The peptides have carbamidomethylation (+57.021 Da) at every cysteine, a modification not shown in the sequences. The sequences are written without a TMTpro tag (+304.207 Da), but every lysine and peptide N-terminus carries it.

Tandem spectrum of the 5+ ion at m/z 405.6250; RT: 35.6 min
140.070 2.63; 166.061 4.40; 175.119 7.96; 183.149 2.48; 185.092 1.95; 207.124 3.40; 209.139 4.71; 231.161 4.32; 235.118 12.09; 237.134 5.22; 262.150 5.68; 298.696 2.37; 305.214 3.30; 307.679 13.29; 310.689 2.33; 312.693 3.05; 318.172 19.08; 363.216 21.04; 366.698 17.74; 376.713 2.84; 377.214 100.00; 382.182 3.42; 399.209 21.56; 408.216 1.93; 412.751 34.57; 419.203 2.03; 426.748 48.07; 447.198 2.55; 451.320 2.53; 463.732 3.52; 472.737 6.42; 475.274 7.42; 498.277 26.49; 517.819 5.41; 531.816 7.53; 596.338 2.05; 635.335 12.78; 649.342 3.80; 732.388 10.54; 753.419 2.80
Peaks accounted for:
175.119  y1 +R
262.150  y2 +S
399.209  y3 +H
498.277  y4 +V
635.335  y5 +H
318.172  y5++
732.388  y6 +P
366.698  y6++
231.161  b1++ +R
312.693  b2++ +Y
753.419  b3 +E
377.214  b3++
426.748  b4++ +V
475.274  b5++ +P
531.816  b6++ +L
596.338  b7++ +E
382.182  y3-NH3
408.216  y7-H2O++
472.737  y8-H2O++
207.124  internal PH-CO
209.139  internal HV-CO
235.118  internal PH
237.134  internal HV
305.214  cleaved tag
Leading candidate: RYEVPLETPHVHSR 99%
Modified residues: only the fixed ones
Monoisotopic mass: 2023.0924 Da
Precursor error: -1.9 ppm
Matched intensity: 76%
Bonds covered: 13 of 13
Protein: Lysosomal alpha-glucosidase (GAA, P10253)
Residues: 190-203
Protein's organism: Homo sapiens
Observed mass: 2023.089 Da
Stretches of unproven order: none

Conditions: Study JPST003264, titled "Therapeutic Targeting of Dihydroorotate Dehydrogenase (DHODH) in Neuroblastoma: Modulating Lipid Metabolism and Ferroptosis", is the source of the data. Taxon: Homo sapiens. The digesting enzyme was trypsin. Fragment spectra were generated by HCD and measured on Orbitrap Fusion Lumos.